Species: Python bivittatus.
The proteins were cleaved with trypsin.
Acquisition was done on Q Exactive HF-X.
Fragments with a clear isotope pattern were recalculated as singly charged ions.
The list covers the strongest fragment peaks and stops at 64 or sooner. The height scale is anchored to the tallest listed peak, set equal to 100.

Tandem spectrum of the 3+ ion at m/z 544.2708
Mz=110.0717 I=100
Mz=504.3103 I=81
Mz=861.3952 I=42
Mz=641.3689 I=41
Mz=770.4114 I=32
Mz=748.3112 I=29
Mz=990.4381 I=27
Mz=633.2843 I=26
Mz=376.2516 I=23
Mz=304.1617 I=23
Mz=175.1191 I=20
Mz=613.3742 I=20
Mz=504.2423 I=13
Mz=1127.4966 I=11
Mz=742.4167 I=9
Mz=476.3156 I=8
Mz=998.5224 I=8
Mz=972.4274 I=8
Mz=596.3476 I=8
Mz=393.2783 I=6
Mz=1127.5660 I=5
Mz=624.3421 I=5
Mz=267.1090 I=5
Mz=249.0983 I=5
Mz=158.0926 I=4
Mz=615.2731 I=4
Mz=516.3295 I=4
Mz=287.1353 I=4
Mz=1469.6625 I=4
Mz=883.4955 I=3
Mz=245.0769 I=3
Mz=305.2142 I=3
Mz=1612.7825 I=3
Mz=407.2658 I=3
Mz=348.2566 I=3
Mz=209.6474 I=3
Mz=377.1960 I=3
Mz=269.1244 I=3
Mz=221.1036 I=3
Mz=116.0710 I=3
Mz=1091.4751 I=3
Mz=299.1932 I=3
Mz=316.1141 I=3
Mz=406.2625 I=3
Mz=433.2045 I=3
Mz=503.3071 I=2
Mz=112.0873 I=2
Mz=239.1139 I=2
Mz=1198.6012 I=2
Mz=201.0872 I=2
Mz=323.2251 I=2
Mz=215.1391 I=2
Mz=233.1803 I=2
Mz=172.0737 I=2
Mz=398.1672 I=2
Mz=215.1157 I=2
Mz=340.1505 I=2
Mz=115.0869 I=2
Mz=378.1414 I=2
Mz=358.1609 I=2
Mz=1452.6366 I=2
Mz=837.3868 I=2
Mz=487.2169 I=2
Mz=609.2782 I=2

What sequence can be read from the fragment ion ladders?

A neutral mass of 1629.791 Da follows from the precursor at m/z 544.2708 with charge 3+.

y series, C-terminal end first, starting from the mass of water plus a proton (19.018):
y1 175.1191: +156.1013 = R
y2 304.1617: +129.0426 = E
y3 433.2045: +129.0428 = E
y4 504.2423: +71.0378 = A
y5 633.2843: +129.0420 = E
y6 748.3112: +115.0269 = D
y7 861.3952: +113.0840 = L/I
y8 990.4381: +129.0429 = E
y9 1127.4966: +137.0585 = H
How far from the last y ion to MH+? 503.30 = maybe A + Q, after taking off the terminal +304.21; order not shown

b ladder as read from the N-terminus, with a proton (1.007) as the base:
b1 376.2516: +375.2443 = A with the terminal +304.21
b2 504.3103: +128.0587 = Q
b3 641.3689: +137.0586 = H
b4 770.4114: +129.0425 = E
b5 883.4955: +113.0841 = L/I
b6 998.5224: +115.0269 = D
b7 1127.5660: +129.0436 = E
b8 1198.6012: +71.0352 = A
The gap from the last b ion to the whole peptide (MH+, less water) is 414.19, which corresponds to a gap, left open

Sequence matched: (+304.21)-AQHELDEAEER (theoretical mass 1629.792 Da). Note that the steps do not separate L from I.

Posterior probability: 99%
Assignments:
mz,ion
175.12,y1
304.16,y2
433.20,y3
504.24,y4
633.28,y5
748.31,y6
861.40,y7
990.44,y8
1127.50,y9
376.25,b1
504.31,b2
641.37,b3
770.41,b4
883.50,b5
998.52,b6
1127.57,b7
1198.60,b8
158.09,y1-NH3
287.14,y2-NH3
487.22,y4-NH3
615.27,y5-H2O
972.43,y8-H2O
624.34,b3-NH3
377.20,b4-NH3^2
348.26,a1
476.32,a2
613.37,a3
742.42,a4
201.09,EA internal
239.11,HE-CO internal
245.08,DE internal
249.10,HE-H2O internal
267.11,HE internal
316.11,DEA internal
340.15,ELD-H2O internal
358.16,ELD internal
110.07,imm H
112.09,imm R-NH3
305.21,tag ion